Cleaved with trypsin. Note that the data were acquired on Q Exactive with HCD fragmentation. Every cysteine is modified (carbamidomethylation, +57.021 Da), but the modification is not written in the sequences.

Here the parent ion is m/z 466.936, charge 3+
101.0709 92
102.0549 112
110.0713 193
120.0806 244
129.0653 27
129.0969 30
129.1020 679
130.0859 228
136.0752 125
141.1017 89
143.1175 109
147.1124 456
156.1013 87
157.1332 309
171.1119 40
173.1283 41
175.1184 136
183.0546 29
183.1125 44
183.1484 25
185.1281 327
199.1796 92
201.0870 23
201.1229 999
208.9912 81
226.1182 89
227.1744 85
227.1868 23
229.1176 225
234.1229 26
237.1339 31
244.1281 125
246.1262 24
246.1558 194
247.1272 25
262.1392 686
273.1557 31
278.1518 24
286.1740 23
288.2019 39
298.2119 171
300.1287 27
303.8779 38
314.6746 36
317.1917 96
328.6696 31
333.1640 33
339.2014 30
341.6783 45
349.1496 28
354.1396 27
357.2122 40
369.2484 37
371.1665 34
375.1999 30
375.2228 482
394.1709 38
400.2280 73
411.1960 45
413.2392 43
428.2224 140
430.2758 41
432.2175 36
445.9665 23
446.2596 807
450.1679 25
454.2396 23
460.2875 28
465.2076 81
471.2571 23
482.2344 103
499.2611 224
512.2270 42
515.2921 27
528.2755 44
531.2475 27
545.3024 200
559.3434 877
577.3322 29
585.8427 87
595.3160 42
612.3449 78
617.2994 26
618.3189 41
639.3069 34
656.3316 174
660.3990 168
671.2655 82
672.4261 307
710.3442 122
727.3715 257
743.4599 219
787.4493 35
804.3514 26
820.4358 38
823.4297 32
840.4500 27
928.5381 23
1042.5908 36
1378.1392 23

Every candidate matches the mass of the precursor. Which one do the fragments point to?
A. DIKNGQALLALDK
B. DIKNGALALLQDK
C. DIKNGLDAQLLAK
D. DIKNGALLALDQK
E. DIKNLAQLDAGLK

DIKNGQALLALDK, listed as A. Matched b and y fragment ions: 18 for A, 9 for B, 8 for C, 9 for D and 7 for E.

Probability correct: 0.99
Fragment matches: {"y1": 147.1124, "y2": 262.1392, "y3": 375.2228, "y4": 446.2596, "y5": 559.3434, "y6": 672.4261, "y7": 743.4599, "y9": 928.5381, "y10": 1042.5908, "y11^2": 585.8427, "b2": 229.1176, "b3": 357.2122, "b4": 471.2571, "b5": 528.2755, "b6": 656.3316, "b6^2": 328.6696, "b7": 727.3715, "b8": 840.4500, "y1-H2O": 129.1020, "y1-NH3": 130.0859, "y2-H2O": 244.1281, "y11-NH3^2": 577.3322, "b3-H2O": 339.2014, "b6-NH3": 639.3069, "b7-NH3": 710.3442, "b8-NH3": 823.4297, "a2": 201.1229, "internal AL-CO": 157.1332, "internal AL": 185.1281, "internal LL-CO": 199.1796, "internal LL": 227.1744, "internal ALL": 298.2119, "internal NGQ": 300.1287, "internal ALLA": 369.2484, "internal NGQA": 371.1665, "internal LALD": 413.2392, "internal KNGQ": 428.2224, "Imm-Q": 101.0709}